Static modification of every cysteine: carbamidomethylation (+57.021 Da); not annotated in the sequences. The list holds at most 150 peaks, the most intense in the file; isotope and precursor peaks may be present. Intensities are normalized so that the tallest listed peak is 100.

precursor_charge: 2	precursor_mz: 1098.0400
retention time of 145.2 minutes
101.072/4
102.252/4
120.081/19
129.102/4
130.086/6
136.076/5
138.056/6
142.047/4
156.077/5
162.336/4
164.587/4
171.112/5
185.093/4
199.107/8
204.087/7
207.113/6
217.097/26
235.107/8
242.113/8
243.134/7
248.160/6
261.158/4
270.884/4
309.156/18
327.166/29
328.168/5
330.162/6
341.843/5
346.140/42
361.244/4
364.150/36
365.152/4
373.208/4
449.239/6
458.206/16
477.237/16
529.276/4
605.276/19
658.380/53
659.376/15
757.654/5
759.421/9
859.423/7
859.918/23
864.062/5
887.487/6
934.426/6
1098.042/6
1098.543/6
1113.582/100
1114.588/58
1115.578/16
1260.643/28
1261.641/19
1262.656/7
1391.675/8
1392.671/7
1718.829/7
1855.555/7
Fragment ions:
248.160 → y2
361.244 → y3
658.380 → y6
759.421 → y7
887.487 → y9
1113.582 → y11
1260.643 → y12
1391.675 → y13
859.423 → y16++
235.107 → b2
364.150 → b3
477.237 → b4
934.426 → b8
129.102 → y1-H2O
130.086 → y1-NH3
217.097 → b2-H2O
346.140 → b3-H2O
207.113 → a2
449.239 → a4
171.112 → int. PT-CO
199.107 → int. PT
243.134 → int. EL
309.156 → int. PTQ-H2O
327.166 → int. PTQ
458.206 → int. PTQM
605.276 → int. PTQMF
101.072 → imm Q
120.081 → imm F
328.168 → int. PTQ isotope
365.152 → b3 isotope
859.918 → y16++ isotope
1114.588 → y11 isotope
1261.641 → y12 isotope
1392.671 → y13 isotope
Peptide matches:
1. FSELPTQMFPEGATPAEITK as its M+1 isotope - highly likely
2. FSELPTQ[Deamidated]MFPEGATPAEITK - less likely
The 1 Da shift has two readings: isotope or deamidation.
Chemical formula: C99H152N22O32S
Calculated monoisotopic mass: 2193.0664 Da
Intensity explained: 80%
Cleavages seen: 11 of 19
From protein: Protein AAR2 homolog (AAR2, Q9Y312)
Location: 208-227
Order not fixed by the main ion series: F1-S2, P5-Q7, P10-E11, G12-A13, P15-E17, T19-K20

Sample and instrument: Derived from Homo sapiens. Experimental condition: material: prostate tissue, FFPE radical prostatectomy; method: Super-SILAC spike-in standard, Q Exactive; extract: whole cell protein extract, FASP digest, SAX fractionation. Proteins were subjected to digestion with trypsin. Ions fragmented via HCD.